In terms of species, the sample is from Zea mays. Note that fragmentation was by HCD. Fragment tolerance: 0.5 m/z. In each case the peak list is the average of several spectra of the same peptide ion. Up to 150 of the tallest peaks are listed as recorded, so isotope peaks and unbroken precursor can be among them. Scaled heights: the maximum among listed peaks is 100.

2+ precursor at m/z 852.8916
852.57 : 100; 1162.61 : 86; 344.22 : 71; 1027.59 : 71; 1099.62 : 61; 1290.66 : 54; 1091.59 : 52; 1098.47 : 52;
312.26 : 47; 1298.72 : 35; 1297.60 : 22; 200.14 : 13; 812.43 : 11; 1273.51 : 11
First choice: SANAAQANM[+15.9949]ELEFHR
Confidence: 90%
Molecular formula: C70H109N23O25S
Theoretical neutral mass: 1703.7686 Da
Residues the ladder does not order: S1-A4, N8-F13, H14-R15
Ions assigned: 312.26 (y2); 344.22 (b4); 812.43 (y6-18); 1091.59 (y8); 1099.62 (b11-18); 1162.61 (y9); 1273.51 (y10-17); 1290.66 (y10)